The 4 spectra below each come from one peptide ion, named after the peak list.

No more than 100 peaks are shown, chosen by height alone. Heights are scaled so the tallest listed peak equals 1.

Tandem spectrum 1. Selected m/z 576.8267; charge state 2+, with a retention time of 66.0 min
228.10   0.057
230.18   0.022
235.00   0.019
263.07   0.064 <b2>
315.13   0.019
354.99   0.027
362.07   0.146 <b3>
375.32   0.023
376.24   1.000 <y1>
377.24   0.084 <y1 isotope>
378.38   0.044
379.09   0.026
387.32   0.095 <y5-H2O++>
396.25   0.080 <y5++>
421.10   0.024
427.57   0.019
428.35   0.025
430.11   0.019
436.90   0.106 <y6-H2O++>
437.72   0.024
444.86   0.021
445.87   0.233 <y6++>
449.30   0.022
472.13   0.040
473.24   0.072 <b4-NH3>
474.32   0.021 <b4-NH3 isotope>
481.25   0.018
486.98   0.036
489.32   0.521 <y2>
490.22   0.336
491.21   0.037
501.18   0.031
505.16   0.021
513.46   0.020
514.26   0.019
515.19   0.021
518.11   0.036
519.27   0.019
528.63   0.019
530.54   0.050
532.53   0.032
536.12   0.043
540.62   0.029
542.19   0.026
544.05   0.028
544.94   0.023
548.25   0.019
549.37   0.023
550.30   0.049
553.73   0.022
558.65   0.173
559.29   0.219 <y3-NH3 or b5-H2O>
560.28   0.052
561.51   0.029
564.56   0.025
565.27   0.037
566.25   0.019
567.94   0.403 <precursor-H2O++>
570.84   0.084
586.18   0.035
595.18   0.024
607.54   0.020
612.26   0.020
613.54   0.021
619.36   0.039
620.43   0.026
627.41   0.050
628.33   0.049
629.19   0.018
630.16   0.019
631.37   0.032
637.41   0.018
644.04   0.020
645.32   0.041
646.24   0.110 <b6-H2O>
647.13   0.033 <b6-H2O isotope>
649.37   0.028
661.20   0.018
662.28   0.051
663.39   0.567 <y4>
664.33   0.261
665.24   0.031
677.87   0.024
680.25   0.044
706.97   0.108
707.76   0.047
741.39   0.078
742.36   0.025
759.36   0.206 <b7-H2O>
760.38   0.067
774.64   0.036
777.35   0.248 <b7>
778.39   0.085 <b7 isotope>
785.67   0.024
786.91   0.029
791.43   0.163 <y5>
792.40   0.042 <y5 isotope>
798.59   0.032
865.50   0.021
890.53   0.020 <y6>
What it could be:
* FDVQSSLK(tmt), probability 95%

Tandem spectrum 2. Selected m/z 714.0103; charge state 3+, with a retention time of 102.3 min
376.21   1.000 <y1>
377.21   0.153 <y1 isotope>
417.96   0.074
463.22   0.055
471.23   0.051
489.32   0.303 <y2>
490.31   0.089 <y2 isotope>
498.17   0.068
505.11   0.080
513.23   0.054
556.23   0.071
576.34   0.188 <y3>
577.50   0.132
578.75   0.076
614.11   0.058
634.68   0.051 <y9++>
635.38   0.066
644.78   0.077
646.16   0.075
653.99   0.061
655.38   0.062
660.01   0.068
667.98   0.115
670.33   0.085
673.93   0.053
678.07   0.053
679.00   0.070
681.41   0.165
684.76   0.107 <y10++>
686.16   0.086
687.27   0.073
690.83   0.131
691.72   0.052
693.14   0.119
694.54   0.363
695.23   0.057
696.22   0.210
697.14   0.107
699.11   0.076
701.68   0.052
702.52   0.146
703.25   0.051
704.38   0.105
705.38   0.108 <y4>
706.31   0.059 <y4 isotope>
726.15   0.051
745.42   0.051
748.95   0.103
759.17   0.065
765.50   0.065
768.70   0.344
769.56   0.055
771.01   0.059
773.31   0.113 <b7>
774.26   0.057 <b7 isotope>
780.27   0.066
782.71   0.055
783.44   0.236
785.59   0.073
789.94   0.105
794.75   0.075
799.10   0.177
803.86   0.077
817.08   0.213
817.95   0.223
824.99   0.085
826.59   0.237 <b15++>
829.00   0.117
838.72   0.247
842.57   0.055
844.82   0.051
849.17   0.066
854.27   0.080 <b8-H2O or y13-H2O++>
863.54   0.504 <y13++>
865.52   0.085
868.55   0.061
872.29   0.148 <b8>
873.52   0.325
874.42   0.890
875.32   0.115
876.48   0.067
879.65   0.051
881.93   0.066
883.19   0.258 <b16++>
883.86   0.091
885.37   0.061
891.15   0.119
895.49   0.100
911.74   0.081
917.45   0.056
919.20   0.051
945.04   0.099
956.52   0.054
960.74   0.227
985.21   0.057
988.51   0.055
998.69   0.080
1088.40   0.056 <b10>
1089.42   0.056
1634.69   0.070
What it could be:
* SVLDQDDVDTSMEESLK(tmt), probability 99%

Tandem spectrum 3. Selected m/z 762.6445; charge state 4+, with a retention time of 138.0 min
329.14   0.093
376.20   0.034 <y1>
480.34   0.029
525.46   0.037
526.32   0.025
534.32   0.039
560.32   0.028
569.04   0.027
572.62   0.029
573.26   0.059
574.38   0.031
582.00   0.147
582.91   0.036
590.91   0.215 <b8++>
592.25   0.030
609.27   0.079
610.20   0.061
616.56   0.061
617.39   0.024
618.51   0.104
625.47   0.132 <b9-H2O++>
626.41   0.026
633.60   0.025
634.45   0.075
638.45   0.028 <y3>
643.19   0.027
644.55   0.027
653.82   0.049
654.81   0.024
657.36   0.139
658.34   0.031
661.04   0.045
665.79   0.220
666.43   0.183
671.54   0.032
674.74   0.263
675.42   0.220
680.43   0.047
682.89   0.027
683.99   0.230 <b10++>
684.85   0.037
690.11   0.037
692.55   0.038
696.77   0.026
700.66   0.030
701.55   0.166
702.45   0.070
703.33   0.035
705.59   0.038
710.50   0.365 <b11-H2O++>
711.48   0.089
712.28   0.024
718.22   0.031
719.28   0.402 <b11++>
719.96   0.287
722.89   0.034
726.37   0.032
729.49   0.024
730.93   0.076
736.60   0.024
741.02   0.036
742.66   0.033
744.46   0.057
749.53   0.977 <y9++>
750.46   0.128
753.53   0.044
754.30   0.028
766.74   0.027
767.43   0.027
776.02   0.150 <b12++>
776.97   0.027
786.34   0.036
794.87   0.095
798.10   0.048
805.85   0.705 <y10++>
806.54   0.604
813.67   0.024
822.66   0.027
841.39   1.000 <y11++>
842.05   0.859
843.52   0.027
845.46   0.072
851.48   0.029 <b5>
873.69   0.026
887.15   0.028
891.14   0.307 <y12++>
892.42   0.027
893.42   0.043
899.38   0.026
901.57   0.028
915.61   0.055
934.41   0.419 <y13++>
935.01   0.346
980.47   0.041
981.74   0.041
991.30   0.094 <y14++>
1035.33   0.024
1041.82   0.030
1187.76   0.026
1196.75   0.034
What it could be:
* K(tmt)YSNEDTLSVALPYFWEHFDK(tmt), probability 98%

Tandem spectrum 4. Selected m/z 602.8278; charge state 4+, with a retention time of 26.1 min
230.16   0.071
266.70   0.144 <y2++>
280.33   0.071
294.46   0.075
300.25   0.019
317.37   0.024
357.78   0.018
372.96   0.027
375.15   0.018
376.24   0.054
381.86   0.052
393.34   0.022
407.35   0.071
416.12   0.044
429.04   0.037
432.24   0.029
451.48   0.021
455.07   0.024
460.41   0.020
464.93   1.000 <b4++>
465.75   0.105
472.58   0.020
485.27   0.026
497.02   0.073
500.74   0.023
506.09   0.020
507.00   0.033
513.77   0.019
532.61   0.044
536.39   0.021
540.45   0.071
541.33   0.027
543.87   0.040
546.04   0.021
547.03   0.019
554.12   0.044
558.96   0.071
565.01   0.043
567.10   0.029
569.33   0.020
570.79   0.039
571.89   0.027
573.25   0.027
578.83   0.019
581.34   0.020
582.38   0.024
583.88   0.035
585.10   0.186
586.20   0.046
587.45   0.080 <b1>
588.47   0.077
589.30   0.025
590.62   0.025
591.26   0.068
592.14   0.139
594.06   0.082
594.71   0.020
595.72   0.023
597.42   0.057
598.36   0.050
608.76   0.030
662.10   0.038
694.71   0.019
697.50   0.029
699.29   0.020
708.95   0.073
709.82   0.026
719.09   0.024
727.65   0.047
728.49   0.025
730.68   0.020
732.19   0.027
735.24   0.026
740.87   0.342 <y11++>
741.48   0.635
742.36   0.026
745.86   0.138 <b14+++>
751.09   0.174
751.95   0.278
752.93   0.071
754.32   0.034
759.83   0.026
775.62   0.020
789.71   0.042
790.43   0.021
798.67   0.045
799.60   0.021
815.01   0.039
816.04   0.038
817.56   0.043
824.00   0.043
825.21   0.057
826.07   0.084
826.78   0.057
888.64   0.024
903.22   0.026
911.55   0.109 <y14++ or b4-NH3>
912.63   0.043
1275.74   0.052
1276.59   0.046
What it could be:
* (tmt)-K(tmt)PEN(deam)SAESNTEETK(tmt)R, probability 98%

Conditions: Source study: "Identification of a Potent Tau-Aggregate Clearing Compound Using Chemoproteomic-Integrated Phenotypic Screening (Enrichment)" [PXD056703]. Material from Homo sapiens was analysed. Live SH-SY5Y cells treated with probe (5 µM) ± competitor (25 µM) 30 min; lysis, CuAAC click to biotin-azide, MeOH/CHCl3 precipitation, reduction/alkylation, streptavidin enrichment, on-bead trypsin digestion, TMT labelling, fractionation; Orbitrap Fusion Lumos. Sample details: strain: SH-SY5Y; material: cell lysate; extract: streptavidin enrichment of probe-labelled proteins. Proteins were digested with trypsin. Fragmentation: CID; instrument: Orbitrap Fusion Lumos. Fragments were measured at unit resolution, so match them within 0.5 m/z.